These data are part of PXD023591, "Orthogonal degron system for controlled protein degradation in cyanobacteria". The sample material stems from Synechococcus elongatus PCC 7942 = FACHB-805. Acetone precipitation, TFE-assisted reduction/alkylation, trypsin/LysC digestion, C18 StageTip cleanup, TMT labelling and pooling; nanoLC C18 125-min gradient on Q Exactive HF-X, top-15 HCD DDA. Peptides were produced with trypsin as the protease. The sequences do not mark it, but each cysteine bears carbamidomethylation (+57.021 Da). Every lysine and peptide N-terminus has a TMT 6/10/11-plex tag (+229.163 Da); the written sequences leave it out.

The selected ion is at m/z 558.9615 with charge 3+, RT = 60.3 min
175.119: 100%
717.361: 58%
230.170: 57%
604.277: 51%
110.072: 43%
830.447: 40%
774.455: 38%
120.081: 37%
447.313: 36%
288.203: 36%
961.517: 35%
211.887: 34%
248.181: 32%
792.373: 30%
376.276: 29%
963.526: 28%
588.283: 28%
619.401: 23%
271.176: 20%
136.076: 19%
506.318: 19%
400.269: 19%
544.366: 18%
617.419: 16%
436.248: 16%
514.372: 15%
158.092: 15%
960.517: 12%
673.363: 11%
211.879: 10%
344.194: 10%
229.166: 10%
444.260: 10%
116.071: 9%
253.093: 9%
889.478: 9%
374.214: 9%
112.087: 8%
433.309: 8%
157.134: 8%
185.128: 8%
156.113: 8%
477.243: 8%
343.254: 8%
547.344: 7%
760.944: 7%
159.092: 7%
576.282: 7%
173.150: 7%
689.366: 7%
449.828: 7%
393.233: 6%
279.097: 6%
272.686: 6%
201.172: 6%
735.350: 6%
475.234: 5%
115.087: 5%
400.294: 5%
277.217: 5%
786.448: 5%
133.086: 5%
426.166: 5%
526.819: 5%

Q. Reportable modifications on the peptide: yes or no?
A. No, there is none to report.

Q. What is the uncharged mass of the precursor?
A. Computed: 1673.863 Da. Method: (m/z − 1.00728) × 3.

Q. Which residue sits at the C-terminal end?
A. R, arginine.

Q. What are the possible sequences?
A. EGGDFGPILADAQR [99%]

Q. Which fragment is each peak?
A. 175.119 y1, 230.170 intact tag, 120.081 immonium F, 792.373 b6, 588.283 b4, 158.092 y1-NH3, 673.363 y6, 374.214 y3, 112.087 immonium R-NH3, 735.350 b5, 786.448 y7

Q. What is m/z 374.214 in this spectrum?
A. The peak at m/z 374.214 is assigned to y3, which represents the last 3 residues (AQR), charge 1+.

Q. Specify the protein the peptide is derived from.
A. Homoserine dehydrogenase (Synpcc7942_2090, Q31LE9), residues 182 to 195; it is shared, with other genes numbering 2.